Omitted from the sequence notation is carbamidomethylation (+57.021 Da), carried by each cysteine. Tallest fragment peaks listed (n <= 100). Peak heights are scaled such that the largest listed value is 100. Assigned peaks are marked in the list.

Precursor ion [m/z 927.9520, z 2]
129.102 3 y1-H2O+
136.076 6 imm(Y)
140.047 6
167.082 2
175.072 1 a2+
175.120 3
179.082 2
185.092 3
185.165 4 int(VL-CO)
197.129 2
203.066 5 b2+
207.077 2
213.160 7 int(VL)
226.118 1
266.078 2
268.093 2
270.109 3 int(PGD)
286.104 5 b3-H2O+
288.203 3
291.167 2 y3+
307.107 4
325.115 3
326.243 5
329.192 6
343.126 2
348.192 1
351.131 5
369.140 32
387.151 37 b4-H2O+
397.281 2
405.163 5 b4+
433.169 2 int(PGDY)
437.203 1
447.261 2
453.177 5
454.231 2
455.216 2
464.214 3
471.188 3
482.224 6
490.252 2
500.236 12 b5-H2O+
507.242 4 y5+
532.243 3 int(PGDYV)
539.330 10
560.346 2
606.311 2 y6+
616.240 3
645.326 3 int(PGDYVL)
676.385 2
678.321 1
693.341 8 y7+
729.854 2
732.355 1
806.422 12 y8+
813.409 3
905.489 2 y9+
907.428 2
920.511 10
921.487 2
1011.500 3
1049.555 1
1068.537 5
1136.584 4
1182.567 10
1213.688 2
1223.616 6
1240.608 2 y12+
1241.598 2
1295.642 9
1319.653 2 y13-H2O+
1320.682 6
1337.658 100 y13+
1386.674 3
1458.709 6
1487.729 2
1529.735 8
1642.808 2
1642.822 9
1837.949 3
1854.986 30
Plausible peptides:
#1 DSTTIPGDYVLSVSESGK (prob. 99%)
Elemental formula: C79H127N19O32
Monoisotopic mass: 1853.8895 Da
Share of listed intensity explained: 47%
Bond coverage: 10 of 17
Protein: Crk-like protein (NEMVEDRAFT_v1g233027, A7SCW1)
Position in protein: 35-52
Species: Nematostella vectensis
Stretches of unproven order: D1-S2, G7-Y9, S14-E15, S16-K18

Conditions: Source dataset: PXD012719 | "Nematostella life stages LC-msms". The sample originates from Nematostella vectensis. The proteins had been digested by trypsin. Instrument = Q Exactive. Charge deconvolution was applied to those fragments whose charge was readable.